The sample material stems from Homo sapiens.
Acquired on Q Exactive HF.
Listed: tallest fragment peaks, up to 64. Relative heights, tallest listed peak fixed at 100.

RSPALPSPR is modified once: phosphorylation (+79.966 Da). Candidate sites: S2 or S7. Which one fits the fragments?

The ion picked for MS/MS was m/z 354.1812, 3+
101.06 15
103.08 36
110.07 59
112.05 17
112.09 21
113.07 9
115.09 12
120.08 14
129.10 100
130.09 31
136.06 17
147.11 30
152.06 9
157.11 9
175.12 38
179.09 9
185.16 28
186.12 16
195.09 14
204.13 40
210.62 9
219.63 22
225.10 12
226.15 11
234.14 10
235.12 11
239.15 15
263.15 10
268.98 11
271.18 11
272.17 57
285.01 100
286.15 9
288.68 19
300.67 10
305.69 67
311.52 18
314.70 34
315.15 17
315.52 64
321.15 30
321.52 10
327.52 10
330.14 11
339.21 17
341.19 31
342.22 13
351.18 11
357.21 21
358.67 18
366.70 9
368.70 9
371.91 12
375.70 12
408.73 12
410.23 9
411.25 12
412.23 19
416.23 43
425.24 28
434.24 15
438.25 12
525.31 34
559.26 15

It is on S7, making the peptide RSPALPS(+79.97)PR. S7 fits b4 at 412.23 and b5 at 525.31; the alternative, S2, fails to.

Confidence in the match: good, 90%
Also possible: LVRS(+79.97)SPHGK (speculative, 5%)
Fragment assignments for the leading candidate: y1 at 175.12 | y2 at 272.17 | b3 at 341.19 | b4 at 412.23 | b5 at 525.31 | y1-H2O at 157.11 | y4-H3PO4 at 438.25 | y4-H3PO4++ at 219.63 | precursor-H3PO4+++ at 321.52 | Imm-R-NH3 at 112.09